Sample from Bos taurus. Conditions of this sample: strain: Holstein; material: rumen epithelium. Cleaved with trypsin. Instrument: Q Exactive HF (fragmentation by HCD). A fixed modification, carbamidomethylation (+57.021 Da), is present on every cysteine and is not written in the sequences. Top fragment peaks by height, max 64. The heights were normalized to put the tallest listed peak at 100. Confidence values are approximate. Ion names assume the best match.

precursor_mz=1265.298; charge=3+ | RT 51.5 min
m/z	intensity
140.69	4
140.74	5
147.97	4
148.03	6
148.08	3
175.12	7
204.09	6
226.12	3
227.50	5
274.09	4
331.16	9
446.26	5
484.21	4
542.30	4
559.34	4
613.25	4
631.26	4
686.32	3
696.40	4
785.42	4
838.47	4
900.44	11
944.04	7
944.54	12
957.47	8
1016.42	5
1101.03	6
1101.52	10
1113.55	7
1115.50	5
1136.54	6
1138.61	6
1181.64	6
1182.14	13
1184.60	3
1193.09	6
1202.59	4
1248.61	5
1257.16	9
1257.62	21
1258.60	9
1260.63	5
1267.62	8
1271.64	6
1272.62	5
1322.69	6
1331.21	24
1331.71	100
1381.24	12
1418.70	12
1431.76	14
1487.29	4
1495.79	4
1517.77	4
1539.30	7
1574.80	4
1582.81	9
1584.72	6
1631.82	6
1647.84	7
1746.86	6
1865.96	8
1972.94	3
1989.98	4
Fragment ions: 175.12 y1 +R, 838.47 y16^2+, 944.54 y18^2+ +IV, 1138.61 y22^2+, 1182.14 y23^2+ +S, 1331.71 y26^2+ +PSD, 1381.24 y27^2+ +V, 1431.76 y28^2+ +T, 1495.79 y29^2+ +Q, 1539.30 y30^2+ +S, 1582.81 y31^2+ +S, 1271.64 b25^2+, 1322.69 y26-H2O^2+, 1487.29 y29-NH3^2+, 484.21 b5-NH3, 613.25 b6-NH3, 1016.42 b10-NH3, 1115.50 b11-NH3
Matches:
* TDNGLESSQTVPSDSTATDIVGLRPGTSYQ[Deamidated]VAVSALR - more likely than not